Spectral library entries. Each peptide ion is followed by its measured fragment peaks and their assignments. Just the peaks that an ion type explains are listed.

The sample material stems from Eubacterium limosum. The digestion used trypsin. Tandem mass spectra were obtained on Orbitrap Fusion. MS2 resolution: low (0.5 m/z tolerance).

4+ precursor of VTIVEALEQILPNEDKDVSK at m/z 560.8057
314.2 = 7 b3
413.2 = 10 b4
462.9 = 34 y12+++
505.8 = 37 y13+++
516.5 = 61 y9++
539.9 = 9 b10-H2O++
542.4 = 17 b5
548.8 = 32 b10++
572.8 = 92 y10++
605.5 = 12 b11++
613.4 = 26 b6
614.3 = 6 b6 isotope
629.6 = 100 y11++
681.0 = 50 y18+++
693.6 = 99 y12++
711.1 = 5 b13++
726.4 = 18 b7
727.4 = 10 b7 isotope
758.1 = 36 y13++
855.5 = 9 b8
914.7 = 6 y16++
983.6 = 16 b9
984.6 = 9 b9 isotope
Confidence: confident, 99%

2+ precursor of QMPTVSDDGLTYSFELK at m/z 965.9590
540.2 = 5 b5-NH3
623.4 = 12 y5
624.4 = 3 y5 isotope
627.4 = 3 b6-NH3
644.4 = 9 b6
786.5 = 8 y6
836.6 = 100 y15++
887.5 = 21 y7
888.5 = 5 y7 isotope
957.2 = 81 precursor-H2O++
1027.5 = 5 b10-NH3
1057.6 = 9 y9
1058.6 = 4 y9 isotope
1127.6 = 4 b11-H2O
1172.7 = 8 y10
1173.6 = 3 y10 isotope
1287.7 = 12 y11
1288.7 = 4 y11 isotope
1308.7 = 3 b12
1374.7 = 45 y12
1375.7 = 20 y12 isotope
1473.7 = 4 y13
1671.9 = 23 y15
1672.9 = 10 y15 isotope
Confidence: confident, 99%

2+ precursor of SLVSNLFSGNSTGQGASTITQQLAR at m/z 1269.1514
487.3 = 17 y4
596.3 = 11 b6-H2O
614.5 = 11 b6
615.4 = 19 y5
716.4 = 100 y6
717.3 = 15 y6 isotope
744.4 = 18 b7-NH3
761.4 = 13 b7
829.5 = 38 y7
930.6 = 35 y8
1017.7 = 83 y9
1018.8 = 21 y9 isotope
1019.5 = 20 b10
1088.7 = 25 y10
1106.7 = 14 b11
1119.7 = 28 y22++
1145.7 = 96 y11
1146.7 = 32 y11 isotope
1169.3 = 23 y23++
1330.8 = 72 y13
1331.8 = 25 y13 isotope
1374.8 = 19 b14-H2O
1392.8 = 27 b14
1393.9 = 12 b14 isotope
1431.9 = 53 y14
1432.9 = 32 y14 isotope
1503.8 = 18 b16-NH3
1518.8 = 38 y15
1519.8 = 23 y15 isotope
1520.8 = 26 b16
1632.9 = 13 y16
1689.9 = 38 y17
1709.0 = 15 b18
1759.0 = 11 y18-H2O
1777.0 = 94 y18
1778.0 = 55 y18 isotope
1804.0 = 32 b19-H2O
1821.9 = 42 b19
1823.0 = 11 b19 isotope
1906.0 = 28 b20-NH3 or y19-H2O
Confidence: confident, 99%

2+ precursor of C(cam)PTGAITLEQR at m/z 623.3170
258.2 = 7 b2
303.2 = 12 y2
341.2 = 8 b3-H2O
359.2 = 12 b3
432.3 = 13 y3
486.0 = 10 y9-H2O++
487.2 = 11 b5
488.3 = 4 b5 isotope
494.9 = 6 y9++
543.5 = 10 y10++
545.3 = 14 y4
546.4 = 4 y4 isotope
600.4 = 13 b6
614.5 = 100 precursor-H2O++
646.4 = 43 y5
647.3 = 14 y5 isotope
701.4 = 5 b7
759.5 = 26 y6
760.5 = 12 y6 isotope
814.5 = 4 b8
830.5 = 8 y7
831.5 = 4 y7 isotope
887.5 = 28 y8
888.5 = 16 y8 isotope
943.5 = 5 b9
988.6 = 16 y9
989.6 = 8 y9 isotope
Confidence: confident, 99%

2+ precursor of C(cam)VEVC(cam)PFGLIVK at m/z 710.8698
232.2 = 17 a2
246.1 = 5 y2
260.1 = 22 b2
359.4 = 5 y3
371.2 = 5 b3-H2O
389.2 = 39 b3
390.3 = 5 b3 isotope
460.2 = 6 a4
470.3 = 4 b4-H2O
488.2 = 42 b4
489.3 = 8 b4 isotope
529.4 = 12 y5
620.3 = 5 a5
648.3 = 19 b5
649.2 = 4 b5 isotope
702.0 = 40 precursor-H2O++
727.4 = 16 b6-H2O
773.6 = 55 y7
774.6 = 23 y7 isotope
892.4 = 7 b7
933.6 = 100 y8
934.7 = 45 y8 isotope
1032.6 = 37 y9
1033.7 = 21 y9 isotope
1062.5 = 17 b9
1063.4 = 7 b9 isotope
1143.7 = 3 y10-H2O
1161.7 = 84 y10
1162.7 = 41 y10 isotope
1274.8 = 10 b11
1275.7 = 5 b11 isotope
Confidence: confident, 99%